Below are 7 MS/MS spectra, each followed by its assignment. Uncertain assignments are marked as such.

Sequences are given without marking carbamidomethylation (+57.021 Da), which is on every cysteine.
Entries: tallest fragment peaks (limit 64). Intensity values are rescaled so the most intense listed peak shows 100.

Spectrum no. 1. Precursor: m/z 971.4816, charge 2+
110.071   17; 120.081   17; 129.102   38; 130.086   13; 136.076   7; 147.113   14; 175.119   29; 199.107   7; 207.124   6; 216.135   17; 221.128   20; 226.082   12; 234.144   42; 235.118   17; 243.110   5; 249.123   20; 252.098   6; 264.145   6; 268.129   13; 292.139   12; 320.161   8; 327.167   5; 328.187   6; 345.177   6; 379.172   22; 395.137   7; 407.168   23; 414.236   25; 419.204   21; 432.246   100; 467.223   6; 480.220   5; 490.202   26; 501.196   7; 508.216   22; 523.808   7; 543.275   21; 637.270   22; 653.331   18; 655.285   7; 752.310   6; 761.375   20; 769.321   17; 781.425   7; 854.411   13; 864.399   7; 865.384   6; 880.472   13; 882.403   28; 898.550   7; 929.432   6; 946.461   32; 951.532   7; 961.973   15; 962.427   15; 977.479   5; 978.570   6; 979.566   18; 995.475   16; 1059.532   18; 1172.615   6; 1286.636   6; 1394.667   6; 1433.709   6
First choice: DGPHTFNILGQSNQPTSK picked at isotope +1
Conf.: confident
Bond coverage: 10 of 17
Ions assigned:
110.071   17 (imm H); 120.081   17 (imm F); 129.102   38 (y1-H2O+); 130.086   13 (y1-NH3+); 136.076   7 (n/a); 147.113   14 (y1+); 175.119   29 (n/a); 199.107   7 (int(PT)); 207.124   6 (int(PH-CO)); 216.135   17 (y2-H2O+); 221.128   20 (int(TF-CO)); 226.082   12 (n/a); 234.144   42 (y2+); 235.118   17 (int(PH)); 243.110   5 (int(NQ)); 249.123   20 (int(TF)); 252.098   6 (b3-H2O+); 264.145   6 (n/a); 268.129   13 (n/a); 292.139   12 (int(GPH)); 320.161   8 (n/a); 327.167   5 (int(QPT)); 328.187   6 (n/a); 345.177   6 (n/a); 379.172   22 (a4+); 395.137   7 (n/a); 407.168   23 (b4+); 414.236   25 (y4-H2O+); 419.204   21 (n/a); 432.246   100 (y4+); 467.223   6 (n/a); 480.220   5 (a5+); 490.202   26 (b5-H2O+); 501.196   7 (n/a); 508.216   22 (b5+); 523.808   7 (n/a); 543.275   21 (y5-NH3+); 637.270   22 (b6-H2O+); 653.331   18 (n/a); 655.285   7 (b6+); 752.310   6 (b7-NH3+); 761.375   20 (y7+); 769.321   17 (b7+); 781.425   7 (n/a); 854.411   13 (b16++); 864.399   7 (b8-H2O+); 865.384   6 (b8-NH3+); 880.472   13 (n/a); 882.403   28 (b8+); 898.550   7 (n/a); 929.432   6 (y9-NH3+); 946.461   32 (y9+); 951.532   7 (n/a); 961.973   15 (precursor-H2O++); 962.427   15 (n/a); 977.479   5 (b9-H2O+); 978.570   6 (n/a); 979.566   18 (n/a); 995.475   16 (b9+); 1059.532   18 (y10+); 1172.615   6 (y11+); 1286.636   6 (n/a); 1394.667   6 (n/a); 1433.709   6 (n/a)

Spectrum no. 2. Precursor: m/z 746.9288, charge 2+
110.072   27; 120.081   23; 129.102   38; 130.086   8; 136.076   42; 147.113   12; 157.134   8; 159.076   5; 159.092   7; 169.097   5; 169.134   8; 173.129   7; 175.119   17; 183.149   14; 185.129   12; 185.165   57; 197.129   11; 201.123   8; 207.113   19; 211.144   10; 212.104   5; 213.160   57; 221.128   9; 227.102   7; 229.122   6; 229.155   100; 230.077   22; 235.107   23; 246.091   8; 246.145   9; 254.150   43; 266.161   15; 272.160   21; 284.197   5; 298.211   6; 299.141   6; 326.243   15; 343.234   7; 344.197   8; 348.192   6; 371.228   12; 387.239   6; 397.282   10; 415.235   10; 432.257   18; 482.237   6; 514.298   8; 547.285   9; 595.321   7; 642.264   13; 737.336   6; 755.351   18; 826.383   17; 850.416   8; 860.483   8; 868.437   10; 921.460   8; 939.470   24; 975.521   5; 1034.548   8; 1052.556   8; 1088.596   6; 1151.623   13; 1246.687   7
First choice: KYILDTLVN[Deamidated]GLSR
Conf.: fairly confident
Bond coverage: 5 of 12
Ions assigned:
110.072   27 (n/a); 120.081   23 (n/a); 129.102   38 (n/a); 130.086   8 (n/a); 136.076   42 (imm Y); 147.113   12 (n/a); 157.134   8 (n/a); 159.076   5 (n/a); 159.092   7 (n/a); 169.097   5 (n/a); 169.134   8 (n/a); 173.129   7 (n/a); 175.119   17 (y1+); 183.149   14 (n/a); 185.129   12 (n/a); 185.165   57 (n/a); 197.129   11 (n/a); 201.123   8 (n/a); 207.113   19 (n/a); 211.144   10 (n/a); 212.104   5 (n/a); 213.160   57 (n/a); 221.128   9 (n/a); 227.102   7 (n/a); 229.122   6 (n/a); 229.155   100 (n/a); 230.077   22 (n/a); 235.107   23 (n/a); 246.091   8 (n/a); 246.145   9 (n/a); 254.150   43 (n/a); 266.161   15 (n/a); 272.160   21 (n/a); 284.197   5 (n/a); 298.211   6 (n/a); 299.141   6 (n/a); 326.243   15 (n/a); 343.234   7 (n/a); 344.197   8 (n/a); 348.192   6 (n/a); 371.228   12 (n/a); 387.239   6 (b3-H2O+); 397.282   10 (n/a); 415.235   10 (y4-NH3+); 432.257   18 (y4+); 482.237   6 (n/a); 514.298   8 (n/a); 547.285   9 (y5+); 595.321   7 (n/a); 642.264   13 (n/a); 737.336   6 (n/a); 755.351   18 (n/a); 826.383   17 (n/a); 850.416   8 (n/a); 860.483   8 (y8+); 868.437   10 (n/a); 921.460   8 (n/a); 939.470   24 (n/a); 975.521   5 (n/a); 1034.548   8 (n/a); 1052.556   8 (n/a); 1088.596   6 (y10+); 1151.623   13 (n/a); 1246.687   7 (n/a)

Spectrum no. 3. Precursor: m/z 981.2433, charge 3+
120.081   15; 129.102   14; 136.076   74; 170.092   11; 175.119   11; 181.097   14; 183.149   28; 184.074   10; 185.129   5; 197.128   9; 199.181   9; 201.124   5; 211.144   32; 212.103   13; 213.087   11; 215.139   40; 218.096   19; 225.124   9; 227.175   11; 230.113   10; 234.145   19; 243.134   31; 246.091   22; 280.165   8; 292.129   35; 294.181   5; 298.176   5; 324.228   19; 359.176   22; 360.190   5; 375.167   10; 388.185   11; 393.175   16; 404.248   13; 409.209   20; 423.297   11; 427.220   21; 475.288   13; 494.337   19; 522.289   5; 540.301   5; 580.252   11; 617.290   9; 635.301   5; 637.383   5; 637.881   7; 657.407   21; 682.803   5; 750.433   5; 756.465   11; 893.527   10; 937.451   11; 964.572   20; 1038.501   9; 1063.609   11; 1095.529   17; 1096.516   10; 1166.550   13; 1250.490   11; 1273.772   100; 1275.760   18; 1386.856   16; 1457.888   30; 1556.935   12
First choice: EIYQTPLSEPLLVALPIVAHVGAGLLAR picked at isotope +1
Conf.: fairly confident
Bond coverage: 11 of 27
Ions assigned:
120.081   15 (n/a); 129.102   14 (n/a); 136.076   74 (imm Y); 170.092   11 (n/a); 175.119   11 (y1+); 181.097   14 (n/a); 183.149   28 (int(PL-CO)); 184.074   10 (n/a); 185.129   5 (int(AL)); 197.128   9 (n/a); 199.181   9 (int(LL-CO)); 201.124   5 (int(LS)); 211.144   32 (int(PL)); 212.103   13 (int(QT-H2O)); 213.087   11 (n/a); 215.139   40 (a2+); 218.096   19 (n/a); 225.124   9 (b2-H2O+); 227.175   11 (int(LL)); 230.113   10 (int(QT)); 234.145   19 (n/a); 243.134   31 (b2+); 246.091   22 (n/a); 280.165   8 (int(PLS-H2O)); 292.129   35 (int(YQ)); 294.181   5 (n/a); 298.176   5 (int(PLS)); 324.228   19 (int(PLL)); 359.176   22 (n/a); 360.190   5 (n/a); 375.167   10 (int(YQT-H2O)); 388.185   11 (b3-H2O+); 393.175   16 (int(YQT)); 404.248   13 (n/a); 409.209   20 (n/a); 423.297   11 (int(PLLV)); 427.220   21 (int(PLSE)); 475.288   13 (n/a); 494.337   19 (n/a); 522.289   5 (n/a); 540.301   5 (n/a); 580.252   11 (n/a); 617.290   9 (b5-H2O+); 635.301   5 (b5+); 637.383   5 (y13++); 637.881   7 (y13++ isotope); 657.407   21 (y7+); 682.803   5 (n/a); 750.433   5 (n/a); 756.465   11 (y8+); 893.527   10 (y9+); 937.451   11 (n/a); 964.572   20 (y10+); 1038.501   9 (n/a); 1063.609   11 (n/a); 1095.529   17 (n/a); 1096.516   10 (n/a); 1166.550   13 (n/a); 1250.490   11 (n/a); 1273.772   100 (y13+); 1275.760   18 (n/a); 1386.856   16 (y14+); 1457.888   30 (y15+); 1556.935   12 (y16+)

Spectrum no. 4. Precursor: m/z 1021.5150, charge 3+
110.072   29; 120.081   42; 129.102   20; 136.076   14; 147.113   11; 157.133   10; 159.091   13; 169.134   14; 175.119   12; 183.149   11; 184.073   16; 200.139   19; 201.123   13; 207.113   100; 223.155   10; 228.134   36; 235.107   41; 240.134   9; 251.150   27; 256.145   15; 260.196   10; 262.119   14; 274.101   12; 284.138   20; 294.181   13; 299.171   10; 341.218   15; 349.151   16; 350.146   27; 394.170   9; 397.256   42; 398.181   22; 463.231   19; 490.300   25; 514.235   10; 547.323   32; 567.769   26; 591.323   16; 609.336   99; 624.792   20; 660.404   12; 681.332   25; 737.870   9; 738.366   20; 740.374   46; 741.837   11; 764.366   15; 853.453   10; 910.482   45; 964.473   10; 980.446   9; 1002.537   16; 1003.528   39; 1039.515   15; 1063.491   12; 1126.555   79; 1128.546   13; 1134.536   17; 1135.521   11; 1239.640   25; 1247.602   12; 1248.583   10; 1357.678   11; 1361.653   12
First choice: SFNPWNSAAHGLEAINLISEGIMPDHLK picked at isotope +1
Conf.: leaning
Runners-up: SFNPWNSAAHGLEAIN[Deamidated]LISEGIMPDHLK, doubtful
The extra dalton could be deamidation or an isotope peak.
Ions assigned under the best match:
110.072   29 (imm H); 120.081   42 (imm F); 129.102   20 (y1-H2O+); 136.076   14 (n/a); 147.113   11 (y1+); 157.133   10 (n/a); 159.091   13 (imm W); 169.134   14 (n/a); 175.119   12 (n/a); 183.149   11 (n/a); 184.073   16 (n/a); 200.139   19 (int(IN-CO)); 201.123   13 (int(IS)); 207.113   100 (a2+); 223.155   10 (int(HL-CO)); 228.134   36 (int(IN)); 235.107   41 (b2+); 240.134   9 (n/a); 251.150   27 (int(HL)); 256.145   15 (int(PW-CO)); 260.196   10 (y2+); 262.119   14 (int(FN)); 274.101   12 (int(SEG)); 284.138   20 (int(PW)); 294.181   13 (n/a); 299.171   10 (int(AIN)); 341.218   15 (int(INL)); 349.151   16 (b3+); 350.146   27 (int(PDH)); 394.170   9 (n/a); 397.256   42 (y3+); 398.181   22 (int(NPW)); 463.231   19 (int(PDHL)); 490.300   25 (n/a); 514.235   10 (n/a); 547.323   32 (n/a); 567.769   26 (n/a); 591.323   16 (y5-H2O+); 609.336   99 (y5+); 624.792   20 (n/a); 660.404   12 (n/a); 681.332   25 (n/a); 737.870   9 (n/a); 738.366   20 (n/a); 740.374   46 (y6+); 741.837   11 (b14++); 764.366   15 (n/a); 853.453   10 (y7+); 910.482   45 (y8+); 964.473   10 (n/a); 980.446   9 (n/a); 1002.537   16 (n/a); 1003.528   39 (n/a); 1039.515   15 (y9+); 1063.491   12 (n/a); 1126.555   79 (y10+); 1128.546   13 (n/a); 1134.536   17 (n/a); 1135.521   11 (n/a); 1239.640   25 (y11+); 1247.602   12 (n/a); 1248.583   10 (n/a); 1357.678   11 (n/a); 1361.653   12 (n/a)

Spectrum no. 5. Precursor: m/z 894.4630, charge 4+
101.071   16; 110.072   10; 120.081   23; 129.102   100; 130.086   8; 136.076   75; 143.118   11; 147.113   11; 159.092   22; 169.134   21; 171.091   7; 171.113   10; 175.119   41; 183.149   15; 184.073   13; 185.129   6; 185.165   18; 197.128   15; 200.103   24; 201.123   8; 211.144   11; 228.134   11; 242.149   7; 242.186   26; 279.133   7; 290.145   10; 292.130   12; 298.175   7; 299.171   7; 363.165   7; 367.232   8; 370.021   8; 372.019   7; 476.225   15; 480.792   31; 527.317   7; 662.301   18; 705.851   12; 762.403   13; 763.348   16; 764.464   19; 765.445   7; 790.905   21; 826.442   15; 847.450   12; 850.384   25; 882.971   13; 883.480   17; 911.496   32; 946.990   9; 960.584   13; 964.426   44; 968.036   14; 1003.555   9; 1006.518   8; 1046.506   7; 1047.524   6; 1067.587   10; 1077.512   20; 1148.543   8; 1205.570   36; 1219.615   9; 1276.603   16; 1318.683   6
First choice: LKPISTKPSHDGYVQLGIAQYAGALNSTWWDR picked at isotope +2
Conf.: confident
Bond coverage: 17 of 31
Ions assigned:
101.071   16 (imm Q); 110.072   10 (imm H); 120.081   23 (n/a); 129.102   100 (n/a); 130.086   8 (n/a); 136.076   75 (imm Y); 143.118   11 (int(LG-CO)); 147.113   11 (n/a); 159.092   22 (imm W); 169.134   21 (n/a); 171.091   7 (n/a); 171.113   10 (int(LG)); 175.119   41 (y1+); 183.149   15 (int(PI-CO)); 184.073   13 (n/a); 185.129   6 (int(IA)); 185.165   18 (n/a); 197.128   15 (n/a); 200.103   24 (int(AQ)); 201.123   8 (int(IS)); 211.144   11 (int(PI)); 228.134   11 (int(VQ)); 242.149   7 (int(QL)); 242.186   26 (b2+); 279.133   7 (n/a); 290.145   10 (y2+); 292.130   12 (int(QY)); 298.175   7 (int(PIS)); 299.171   7 (int(QLG)); 363.165   7 (int(AQY)); 367.232   8 (n/a); 370.021   8 (n/a); 372.019   7 (n/a); 476.225   15 (y3+); 480.792   31 (n/a); 527.317   7 (int(PISTK)); 662.301   18 (y4+); 705.851   12 (n/a); 762.403   13 (n/a); 763.348   16 (y5+); 764.464   19 (n/a); 765.445   7 (n/a); 790.905   21 (n/a); 826.442   15 (b15++); 847.450   12 (n/a); 850.384   25 (y6+); 882.971   13 (n/a); 883.480   17 (n/a); 911.496   32 (b17++); 946.990   9 (n/a); 960.584   13 (n/a); 964.426   44 (y7+); 968.036   14 (b18++); 1003.555   9 (b19++); 1006.518   8 (n/a); 1046.506   7 (n/a); 1047.524   6 (n/a); 1067.587   10 (b20++); 1077.512   20 (y8+); 1148.543   8 (y9+); 1205.570   36 (y10+); 1219.615   9 (n/a); 1276.603   16 (y11+); 1318.683   6 (n/a)

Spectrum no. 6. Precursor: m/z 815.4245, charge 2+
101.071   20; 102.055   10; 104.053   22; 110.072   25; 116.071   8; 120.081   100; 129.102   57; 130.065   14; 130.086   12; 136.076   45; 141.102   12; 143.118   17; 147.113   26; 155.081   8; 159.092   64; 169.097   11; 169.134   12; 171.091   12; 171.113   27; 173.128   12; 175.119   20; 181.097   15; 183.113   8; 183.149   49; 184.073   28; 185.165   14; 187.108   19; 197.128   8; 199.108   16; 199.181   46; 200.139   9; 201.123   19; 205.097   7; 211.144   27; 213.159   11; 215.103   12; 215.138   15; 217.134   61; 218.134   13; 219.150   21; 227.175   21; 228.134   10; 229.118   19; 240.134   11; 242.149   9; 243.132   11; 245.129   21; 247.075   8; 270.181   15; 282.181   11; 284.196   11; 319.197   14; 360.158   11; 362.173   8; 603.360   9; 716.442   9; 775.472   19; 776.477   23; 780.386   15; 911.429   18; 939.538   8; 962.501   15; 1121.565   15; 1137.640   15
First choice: not identified

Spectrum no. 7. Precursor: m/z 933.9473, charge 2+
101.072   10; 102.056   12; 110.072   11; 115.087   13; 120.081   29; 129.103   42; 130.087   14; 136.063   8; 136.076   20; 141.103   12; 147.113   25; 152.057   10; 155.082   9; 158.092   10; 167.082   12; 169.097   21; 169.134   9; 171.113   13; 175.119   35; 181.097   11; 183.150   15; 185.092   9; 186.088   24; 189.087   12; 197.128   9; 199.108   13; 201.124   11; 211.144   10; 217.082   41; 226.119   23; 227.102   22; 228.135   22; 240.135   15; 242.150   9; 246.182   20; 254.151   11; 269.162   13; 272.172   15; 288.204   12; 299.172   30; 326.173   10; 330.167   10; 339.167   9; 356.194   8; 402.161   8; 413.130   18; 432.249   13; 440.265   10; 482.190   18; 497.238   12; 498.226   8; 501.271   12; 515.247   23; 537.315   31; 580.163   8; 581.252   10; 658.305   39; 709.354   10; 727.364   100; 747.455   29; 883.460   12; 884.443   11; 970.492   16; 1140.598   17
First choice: SEINALGLSGVPS[Phospho]EADVK picked at isotope +1
Conf.: fairly confident
Bond coverage: 6 of 17
Ions assigned:
101.072   10 (n/a); 102.056   12 (imm E); 110.072   11 (n/a); 115.087   13 (n/a); 120.081   29 (n/a); 129.103   42 (y1-H2O+); 130.087   14 (y1-NH3+); 136.063   8 (n/a); 136.076   20 (n/a); 141.103   12 (n/a); 147.113   25 (y1+); 152.057   10 (n/a); 155.082   9 (n/a); 158.092   10 (n/a); 167.082   12 (n/a); 169.097   21 (n/a); 169.134   9 (n/a); 171.113   13 (n/a); 175.119   35 (n/a); 181.097   11 (n/a); 183.150   15 (n/a); 185.092   9 (n/a); 186.088   24 (n/a); 189.087   12 (a2+); 197.128   9 (n/a); 199.108   13 (n/a); 201.124   11 (n/a); 211.144   10 (n/a); 217.082   41 (b2+); 226.119   23 (n/a); 227.102   22 (n/a); 228.135   22 (n/a); 240.135   15 (n/a); 242.150   9 (int(ALG)); 246.182   20 (y2+); 254.151   11 (int(GVP)); 269.162   13 (n/a); 272.172   15 (n/a); 288.204   12 (n/a); 299.172   30 (int(INA)); 326.173   10 (n/a); 330.167   10 (b3+); 339.167   9 (n/a); 356.194   8 (int(NALG)); 402.161   8 (n/a); 413.130   18 (n/a); 432.249   13 (y4+); 440.265   10 (n/a); 482.190   18 (n/a); 497.238   12 (b5-H2O+); 498.226   8 (b5-NH3+); 501.271   12 (n/a); 515.247   23 (b5+); 537.315   31 (n/a); 580.163   8 (int(PS[Phospho]EAD)); 581.252   10 (n/a); 658.305   39 (n/a); 709.354   10 (n/a); 727.364   100 (y7-H3PO4+); 747.455   29 (n/a); 883.460   12 (y9-H3PO4+); 884.443   11 (n/a); 970.492   16 (y10-H3PO4+); 1140.598   17 (y12-H3PO4+)

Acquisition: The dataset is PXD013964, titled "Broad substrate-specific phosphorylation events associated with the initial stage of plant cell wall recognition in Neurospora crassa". The biological source of the sample is Neurospora crassa. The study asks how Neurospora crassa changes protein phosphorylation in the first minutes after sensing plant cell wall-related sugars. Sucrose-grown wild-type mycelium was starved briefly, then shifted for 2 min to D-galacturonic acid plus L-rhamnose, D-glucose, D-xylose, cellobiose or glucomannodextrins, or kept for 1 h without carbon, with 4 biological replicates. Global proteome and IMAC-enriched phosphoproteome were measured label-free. enzyme=trypsin. MS instrument: Q Exactive.